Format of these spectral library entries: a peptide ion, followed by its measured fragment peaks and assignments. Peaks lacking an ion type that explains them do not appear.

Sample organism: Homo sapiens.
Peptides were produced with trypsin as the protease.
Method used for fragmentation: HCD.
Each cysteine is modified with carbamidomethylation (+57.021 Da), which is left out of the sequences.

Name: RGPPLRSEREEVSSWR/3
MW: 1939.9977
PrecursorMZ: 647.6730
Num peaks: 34
102.055 6 imm. E
112.087 5 imm. R-NH3
127.087 4 int(GP-CO)
155.081 4 int(GP)
157.108 10 y1-H2O
158.093 5 y1-NH3
159.091 8 imm. W
175.119 26 y1
197.104 4 b2-NH3
214.132 4 b2
344.172 3 y2-NH3
361.198 3 y2
447.255 3 b8++
504.293 9 b5-NH3
516.792 3 b9-NH3++
521.321 3 b5
524.763 8 y8++
525.311 7 b9++
535.262 5 y4
589.283 3 y9++
595.641 7 y15+++
641.669 18 prec-H2O+++
641.998 100 prec-NH3+++
645.824 3 b11-NH3++
763.377 7 y6
782.393 5 b14-NH3++
855.936 6 y14-NH3++
864.440 3 y14++
874.409 6 y7-H2O
875.425 6 b15-NH3++
883.953 5 b15++
884.444 10 y15-NH3++
892.417 5 y7
892.961 9 y15++
Match probability: 99%